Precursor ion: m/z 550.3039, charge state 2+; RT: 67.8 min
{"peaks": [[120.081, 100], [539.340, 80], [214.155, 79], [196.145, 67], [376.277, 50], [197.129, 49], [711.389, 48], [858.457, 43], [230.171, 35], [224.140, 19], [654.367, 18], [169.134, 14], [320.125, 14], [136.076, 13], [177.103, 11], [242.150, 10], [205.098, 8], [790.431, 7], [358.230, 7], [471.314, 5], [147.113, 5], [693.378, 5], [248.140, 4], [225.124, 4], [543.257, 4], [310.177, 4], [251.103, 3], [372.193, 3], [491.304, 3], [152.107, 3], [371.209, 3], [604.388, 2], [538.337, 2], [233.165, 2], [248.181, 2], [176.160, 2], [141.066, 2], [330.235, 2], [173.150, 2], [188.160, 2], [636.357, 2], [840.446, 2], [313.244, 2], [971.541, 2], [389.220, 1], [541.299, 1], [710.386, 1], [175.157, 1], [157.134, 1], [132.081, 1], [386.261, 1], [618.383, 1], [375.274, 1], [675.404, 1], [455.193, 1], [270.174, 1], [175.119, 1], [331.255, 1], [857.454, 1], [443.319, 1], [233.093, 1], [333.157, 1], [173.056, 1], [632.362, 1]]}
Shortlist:
  QIFGDYK(tmt)	99%
Mods: a TMT 6/10/11-plex tag on K7
Formula: C49[13C]4H79N10[15N]O14
Theoretical neutral mass: 1098.5913 Da
Precursor error: +1.8 ppm
Matched intensity: 72%
Backbone bonds with an ion: 6 of 6
Source protein: Myelin proteolipid protein (Plp1, P60202)
Species: Mus musculus
Neutral mass: 1098.593 Da
Residues the ladder does not order: none
Annotation:
120.081 → immonium F
136.076 → immonium Y
173.056 → int GD
177.103 → int FG-CO
205.098 → int FG
214.155 → a2
224.140 → b2-H2O
225.124 → b2-NH3
230.171 → whole tag
242.150 → b2
320.125 → int FGD
371.209 → b3-H2O
372.193 → b3-NH3
376.277 → y1
389.220 → b3
539.340 → y2
541.299 → parent-H2O^2
543.257 → b5-H2O
636.357 → y3-H2O
654.367 → y3
693.378 → y4-H2O
711.389 → y4
840.446 → y5-H2O
858.457 → y5
971.541 → y6

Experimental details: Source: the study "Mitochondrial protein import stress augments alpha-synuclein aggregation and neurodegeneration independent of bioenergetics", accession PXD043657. The sample material stems from Mus musculus. Peptides were generated by digestion with trypsin. Tandem mass spectra were obtained on Orbitrap Fusion Lumos.